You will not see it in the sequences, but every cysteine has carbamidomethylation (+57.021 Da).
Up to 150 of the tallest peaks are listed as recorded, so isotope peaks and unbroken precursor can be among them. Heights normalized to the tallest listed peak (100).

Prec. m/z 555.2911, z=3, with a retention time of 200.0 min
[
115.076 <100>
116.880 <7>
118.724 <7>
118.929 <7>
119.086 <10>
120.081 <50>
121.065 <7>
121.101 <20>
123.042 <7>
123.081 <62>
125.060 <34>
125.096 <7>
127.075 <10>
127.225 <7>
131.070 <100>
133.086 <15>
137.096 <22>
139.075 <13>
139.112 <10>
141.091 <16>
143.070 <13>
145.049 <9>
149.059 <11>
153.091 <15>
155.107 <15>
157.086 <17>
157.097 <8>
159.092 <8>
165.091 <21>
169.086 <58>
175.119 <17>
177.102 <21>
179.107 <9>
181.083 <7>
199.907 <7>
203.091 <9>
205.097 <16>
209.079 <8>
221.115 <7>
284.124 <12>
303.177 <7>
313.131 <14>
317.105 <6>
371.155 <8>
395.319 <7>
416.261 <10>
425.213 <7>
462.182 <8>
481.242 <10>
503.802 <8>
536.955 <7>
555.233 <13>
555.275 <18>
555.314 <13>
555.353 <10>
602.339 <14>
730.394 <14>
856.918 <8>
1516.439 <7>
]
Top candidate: GFSPADIFVQWLQR, probability 0.90
Mods: none; Calculated mass: 1662.8518 Da; Precursor mass error: -0.2 ppm; Backbone bonds with an ion: 6 of 13; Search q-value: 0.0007; Precursor neutral mass: 1662.851 Da
Annotated peaks:
120.081 → imm F
159.092 → imm W
175.119 → y1
177.102 → a2
205.097 → b2
303.177 → y2
416.261 → y3
602.339 → y4
730.394 → y5

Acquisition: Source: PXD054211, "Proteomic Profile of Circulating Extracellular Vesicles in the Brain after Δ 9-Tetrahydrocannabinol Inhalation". Taxon: Rattus norvegicus. Digested with trypsin. Acquisition was done on Q Exactive HF-X.